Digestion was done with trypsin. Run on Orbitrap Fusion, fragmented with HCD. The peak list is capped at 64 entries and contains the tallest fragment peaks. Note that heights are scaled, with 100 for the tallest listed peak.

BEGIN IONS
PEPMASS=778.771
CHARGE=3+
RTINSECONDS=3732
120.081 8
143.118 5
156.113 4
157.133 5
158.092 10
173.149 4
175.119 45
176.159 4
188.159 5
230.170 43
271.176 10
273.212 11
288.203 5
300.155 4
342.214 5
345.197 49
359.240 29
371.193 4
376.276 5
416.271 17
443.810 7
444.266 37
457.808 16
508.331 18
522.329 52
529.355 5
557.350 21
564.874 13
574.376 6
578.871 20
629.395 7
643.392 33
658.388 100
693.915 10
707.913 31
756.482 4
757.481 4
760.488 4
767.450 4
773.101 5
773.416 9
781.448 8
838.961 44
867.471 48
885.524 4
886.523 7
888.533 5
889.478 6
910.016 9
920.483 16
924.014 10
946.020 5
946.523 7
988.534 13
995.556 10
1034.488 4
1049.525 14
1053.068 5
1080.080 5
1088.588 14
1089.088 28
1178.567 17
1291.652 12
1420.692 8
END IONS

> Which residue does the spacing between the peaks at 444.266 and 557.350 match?
The gap equals 113.084 and corresponds to leucine or isoleucine (L/I), which has a residue mass of 113.084.

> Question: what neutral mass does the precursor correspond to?
2333.291 Da, where the mass equals 3 times (m/z − 1.00728).

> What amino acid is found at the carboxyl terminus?
R = arginine.

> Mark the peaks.
120.081 F immonium | 158.092 y1-NH3 | 175.119 y1 | 230.170 whole tag | 271.176 y2-NH3 | 288.203 y2 | 300.155 internal-GLE | 342.214 y3-NH3 | 345.197 b1 | 359.240 y3 | 371.193 internal-GLEA | 416.271 a2 | 444.266 b2 | 457.808 b4++ | 522.329 b5++ | 529.355 a3 | 557.350 b3 | 578.871 b6++ | 643.392 b7++ | 658.388 y6 | 707.913 b8++ | 773.101 precursor-NH3+++ | 773.416 y7 | 781.448 b9++ | 838.961 b10++ | 867.471 b11++ | 889.478 y13++ | 920.483 y8 | 924.014 b12++ | 946.020 y14++ | 946.523 y14++ isotope | 988.534 b13++ | 995.556 y15++ | 1049.525 y9 | 1178.567 y10 | 1291.652 y11 | 1420.692 y12

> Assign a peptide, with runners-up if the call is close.
[TMT6plex]-DVIK[TMT6plex]EIEEFDGLEALR
ID confidence: 99%
Next best: none in contention

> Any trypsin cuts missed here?
1 left uncut: after K4.

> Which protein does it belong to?
Ran GTPase-activating protein 1 (Rangap1, A0A0G2K5R3), residues 88 to 103 (shared; other genes: 1).